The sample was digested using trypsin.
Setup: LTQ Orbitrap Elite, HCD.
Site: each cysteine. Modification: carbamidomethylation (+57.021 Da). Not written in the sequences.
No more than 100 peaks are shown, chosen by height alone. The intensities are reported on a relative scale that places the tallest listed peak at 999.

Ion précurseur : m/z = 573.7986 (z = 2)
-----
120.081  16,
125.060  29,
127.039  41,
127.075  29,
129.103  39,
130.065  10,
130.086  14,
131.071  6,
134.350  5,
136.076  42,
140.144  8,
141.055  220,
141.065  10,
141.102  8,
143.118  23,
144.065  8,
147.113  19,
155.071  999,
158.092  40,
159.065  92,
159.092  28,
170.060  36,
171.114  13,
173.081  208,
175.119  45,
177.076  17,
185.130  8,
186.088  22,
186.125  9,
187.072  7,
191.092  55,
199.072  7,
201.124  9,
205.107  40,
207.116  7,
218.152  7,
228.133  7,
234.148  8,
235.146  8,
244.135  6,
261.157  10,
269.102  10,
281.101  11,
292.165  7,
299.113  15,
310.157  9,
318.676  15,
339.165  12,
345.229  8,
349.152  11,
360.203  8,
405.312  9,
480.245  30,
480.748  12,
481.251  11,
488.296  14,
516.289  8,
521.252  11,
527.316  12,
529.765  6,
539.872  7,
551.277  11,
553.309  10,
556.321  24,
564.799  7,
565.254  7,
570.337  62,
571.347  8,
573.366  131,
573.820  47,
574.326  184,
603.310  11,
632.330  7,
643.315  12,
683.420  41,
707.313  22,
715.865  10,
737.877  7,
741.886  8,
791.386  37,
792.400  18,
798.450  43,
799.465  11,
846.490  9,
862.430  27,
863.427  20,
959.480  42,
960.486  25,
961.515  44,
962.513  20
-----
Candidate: NAYDLPQAVR
Probability: 90%
Calculated monoisotopic mass: 1145.5829 Da
Intensity explained: 12%
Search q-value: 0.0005
Observed mass: 1145.583 Da
Annotation: immonium Y at 136.076, a2 at 158.092, y1 at 175.119, b2 at 186.088, y3 at 345.229, b3 at 349.152, y5-NH3 at 553.309, p-H2O++ at 564.799, y5 at 570.337, y6 at 683.420, y7 at 798.450, y8 at 961.515, y8 M+1 at 962.513